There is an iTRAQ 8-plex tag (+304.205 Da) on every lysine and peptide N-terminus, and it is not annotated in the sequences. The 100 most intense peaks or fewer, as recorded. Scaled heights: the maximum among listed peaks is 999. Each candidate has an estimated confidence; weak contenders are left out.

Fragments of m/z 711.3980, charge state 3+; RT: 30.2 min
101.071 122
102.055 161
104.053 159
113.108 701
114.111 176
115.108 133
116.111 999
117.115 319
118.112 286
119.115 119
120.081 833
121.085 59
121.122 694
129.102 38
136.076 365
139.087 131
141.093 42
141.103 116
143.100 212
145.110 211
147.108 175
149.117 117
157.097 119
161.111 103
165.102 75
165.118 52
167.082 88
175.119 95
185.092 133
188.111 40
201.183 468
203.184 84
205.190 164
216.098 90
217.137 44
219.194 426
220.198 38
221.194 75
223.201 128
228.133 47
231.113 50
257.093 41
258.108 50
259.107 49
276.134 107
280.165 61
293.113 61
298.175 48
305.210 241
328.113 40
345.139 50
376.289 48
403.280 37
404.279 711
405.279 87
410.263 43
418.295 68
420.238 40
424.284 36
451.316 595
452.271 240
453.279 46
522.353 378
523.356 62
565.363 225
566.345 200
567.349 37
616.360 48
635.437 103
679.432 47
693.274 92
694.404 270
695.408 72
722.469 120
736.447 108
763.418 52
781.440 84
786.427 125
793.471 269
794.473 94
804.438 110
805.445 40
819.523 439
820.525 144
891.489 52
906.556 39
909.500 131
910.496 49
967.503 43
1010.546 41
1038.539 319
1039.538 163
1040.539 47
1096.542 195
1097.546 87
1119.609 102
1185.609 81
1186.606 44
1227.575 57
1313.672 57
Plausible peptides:
1. FLESQEFQPSIAK: confident
PTMs: only the fixed ones
Calculated mass: 2131.1775 Da
Mass error: -2.5 ppm
Backbone bonds with an ion: 11 of 12
Precursor neutral mass: 2131.172 Da
Peak annotations:
| m/z | ion |
|---|---|
| 101.071 | imm. Q |
| 102.055 | imm. E |
| 113.108 | reporter |
| 114.111 | reporter |
| 115.108 | reporter |
| 116.111 | reporter |
| 117.115 | reporter |
| 118.112 | reporter |
| 119.115 | reporter |
| 121.122 | reporter |
| 280.165 | internal-PSI-H2O |
| 298.175 | internal-PSI |
| 305.210 | intact tag |
| 345.139 | internal-ESQ |
| 410.263 | y5 2+ |
| 424.284 | a1 |
| 451.316 | y1 |
| 522.353 | y2 |
| 523.356 | y2 isotope |
| 565.363 | b2 |
| 635.437 | y3 |
| 694.404 | b3 |
| 695.408 | b3 isotope |
| 722.469 | y4 |
| 763.418 | b4-H2O |
| 781.440 | b4 |
| 819.523 | y5 |
| 820.525 | y5 isotope |
| 891.489 | b5-H2O |
| 909.500 | b5 |
| 910.496 | b5 isotope |
| 1010.546 | a6 |
| 1038.539 | b6 |
| 1039.538 | b6 isotope |
| 1040.539 | b6 2nd isotope |
| 1185.609 | b7 |
| 1186.606 | b7 isotope |
| 1313.672 | b8 |
Likely interfering peptide: VPDSTYEMIGGLDK, charge 3, m/z 711.71; its peaks: y2 566.345, b3 616.360, y3 679.432, y4 736.447, y5 793.471, b5 804.438, y6 906.556, b6 967.503, b7 1096.542, b8 1227.575

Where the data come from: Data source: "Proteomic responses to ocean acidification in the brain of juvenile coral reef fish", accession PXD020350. Species: Acanthochromis polyacanthus. Experimental condition: material: whole brain; time: juvenile, 5 weeks old; extract: protein, tryptic peptides, SCX fractionated; mixed channels: control and elevated CO2 (short-term, long-term, inter-generational) for sensitive and tolerant parental phenotypes. Peptides were generated by digestion with trypsin. MS instrument: Q Exactive HF.